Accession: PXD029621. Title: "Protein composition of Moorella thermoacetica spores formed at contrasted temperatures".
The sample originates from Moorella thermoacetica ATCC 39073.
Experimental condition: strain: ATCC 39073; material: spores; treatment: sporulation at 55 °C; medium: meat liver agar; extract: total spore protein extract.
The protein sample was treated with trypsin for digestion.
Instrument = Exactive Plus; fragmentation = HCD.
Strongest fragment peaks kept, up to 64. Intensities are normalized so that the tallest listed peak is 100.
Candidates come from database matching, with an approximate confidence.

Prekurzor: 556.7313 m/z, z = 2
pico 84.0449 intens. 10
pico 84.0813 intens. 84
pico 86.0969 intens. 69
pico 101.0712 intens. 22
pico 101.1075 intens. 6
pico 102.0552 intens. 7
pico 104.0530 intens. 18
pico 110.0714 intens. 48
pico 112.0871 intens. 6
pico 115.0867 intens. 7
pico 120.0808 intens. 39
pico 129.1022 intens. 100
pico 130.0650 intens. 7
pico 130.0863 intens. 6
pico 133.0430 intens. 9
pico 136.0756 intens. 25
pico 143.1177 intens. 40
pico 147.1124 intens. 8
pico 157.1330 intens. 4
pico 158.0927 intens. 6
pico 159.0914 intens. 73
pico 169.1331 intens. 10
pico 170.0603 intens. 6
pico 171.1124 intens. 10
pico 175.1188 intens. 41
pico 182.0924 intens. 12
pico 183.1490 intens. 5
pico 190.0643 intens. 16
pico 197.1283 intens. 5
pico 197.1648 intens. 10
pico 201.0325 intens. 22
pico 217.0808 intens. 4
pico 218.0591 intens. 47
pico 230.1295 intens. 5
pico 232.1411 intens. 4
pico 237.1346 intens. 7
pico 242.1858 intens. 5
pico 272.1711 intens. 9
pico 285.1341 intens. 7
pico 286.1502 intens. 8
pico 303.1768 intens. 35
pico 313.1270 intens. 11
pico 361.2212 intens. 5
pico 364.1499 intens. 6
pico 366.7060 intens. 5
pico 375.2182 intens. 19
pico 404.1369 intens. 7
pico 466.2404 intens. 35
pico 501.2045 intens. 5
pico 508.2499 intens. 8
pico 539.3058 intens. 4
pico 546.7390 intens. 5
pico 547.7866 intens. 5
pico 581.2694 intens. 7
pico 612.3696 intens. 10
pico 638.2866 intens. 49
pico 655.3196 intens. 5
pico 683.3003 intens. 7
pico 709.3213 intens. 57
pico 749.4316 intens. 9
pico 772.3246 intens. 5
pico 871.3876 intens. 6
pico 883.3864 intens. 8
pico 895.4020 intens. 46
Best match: GC(+57.02)WAGDYQR
Confidence: 0.99
Mods: carbamidomethylation on C2
Molecular formula: C47H65N15O15S
Calculated mass: 1111.4505 Da
Backbone bonds with an ion: 7 of 8
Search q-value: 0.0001
Measured neutral mass: 1111.448 Da
Fragment ions:
pico 84.0449 intens. 10 imm. Q-NH3
pico 84.0813 intens. 84 unknown
pico 86.0969 intens. 69 unknown
pico 101.0712 intens. 22 imm. Q
pico 101.1075 intens. 6 unknown
pico 102.0552 intens. 7 unknown
pico 104.0530 intens. 18 unknown
pico 110.0714 intens. 48 unknown
pico 112.0871 intens. 6 imm. R-NH3
pico 115.0867 intens. 7 unknown
pico 120.0808 intens. 39 unknown
pico 129.1022 intens. 100 unknown
pico 130.0650 intens. 7 unknown
pico 130.0863 intens. 6 unknown
pico 133.0430 intens. 9 imm. C(cam)
pico 136.0756 intens. 25 imm. Y
pico 143.1177 intens. 40 unknown
pico 147.1124 intens. 8 unknown
pico 157.1330 intens. 4 unknown
pico 158.0927 intens. 6 y1-NH3
pico 159.0914 intens. 73 imm. W
pico 169.1331 intens. 10 unknown
pico 170.0603 intens. 6 unknown
pico 171.1124 intens. 10 unknown
pico 175.1188 intens. 41 y1
pico 182.0924 intens. 12 unknown
pico 183.1490 intens. 5 unknown
pico 190.0643 intens. 16 a2
pico 197.1283 intens. 5 unknown
pico 197.1648 intens. 10 unknown
pico 201.0325 intens. 22 unknown
pico 217.0808 intens. 4 unknown
pico 218.0591 intens. 47 b2
pico 230.1295 intens. 5 unknown
pico 232.1411 intens. 4 unknown
pico 237.1346 intens. 7 unknown
pico 242.1858 intens. 5 unknown
pico 272.1711 intens. 9 unknown
pico 285.1341 intens. 7 unknown
pico 286.1502 intens. 8 y2-NH3
pico 303.1768 intens. 35 y2
pico 313.1270 intens. 11 unknown
pico 361.2212 intens. 5 unknown
pico 364.1499 intens. 6 unknown
pico 366.7060 intens. 5 unknown
pico 375.2182 intens. 19 unknown
pico 404.1369 intens. 7 b3
pico 466.2404 intens. 35 y3
pico 501.2045 intens. 5 unknown
pico 508.2499 intens. 8 unknown
pico 539.3058 intens. 4 unknown
pico 546.7390 intens. 5 unknown
pico 547.7866 intens. 5 unknown
pico 581.2694 intens. 7 y4
pico 612.3696 intens. 10 unknown
pico 638.2866 intens. 49 y5
pico 655.3196 intens. 5 unknown
pico 683.3003 intens. 7 unknown
pico 709.3213 intens. 57 y6
pico 749.4316 intens. 9 unknown
pico 772.3246 intens. 5 unknown
pico 871.3876 intens. 6 unknown
pico 883.3864 intens. 8 unknown
pico 895.4020 intens. 46 y7